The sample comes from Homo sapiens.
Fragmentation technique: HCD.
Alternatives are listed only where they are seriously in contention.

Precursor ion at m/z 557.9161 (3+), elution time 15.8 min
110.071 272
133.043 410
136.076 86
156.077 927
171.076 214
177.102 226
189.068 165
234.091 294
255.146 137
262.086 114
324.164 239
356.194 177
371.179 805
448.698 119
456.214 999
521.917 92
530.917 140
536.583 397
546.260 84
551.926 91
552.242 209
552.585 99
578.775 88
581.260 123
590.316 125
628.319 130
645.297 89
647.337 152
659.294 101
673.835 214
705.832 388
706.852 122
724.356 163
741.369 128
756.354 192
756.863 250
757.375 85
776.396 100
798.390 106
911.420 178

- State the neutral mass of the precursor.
  The neutral mass is 1670.726 Da, from (m/z − 1.00728) × 3.

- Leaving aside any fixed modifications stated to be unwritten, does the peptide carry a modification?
  The answer is yes: carbamidomethylation on C1 and oxidation on M7.

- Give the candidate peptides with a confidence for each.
  C[+57.0215]TYRPAM[+15.9949]EGPHTVH, probability 99%

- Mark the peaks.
  immonium H (110.071); a1 (133.043); immonium Y (136.076); y1 (156.077); a2 (234.091); y2 (255.146); b2 (262.086); y6++ (324.164); y3 (356.194); b7++ (448.698); parent-CH4SO+++ (536.583); y10++ (546.260); parent-NH3+++ (552.242); b4 (581.260); y6 (647.337); y12-CH4SO++ (673.835); y12++ (705.832); y13-CH4SO++ (724.356); y13++ (756.354)

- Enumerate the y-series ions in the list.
  y1, y2, y3, y6, y10, y12 and y13.

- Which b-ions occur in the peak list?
  b2, b4 and b7.

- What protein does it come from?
  Filamin-C (FLNC, Q14315), residues 438 to 451.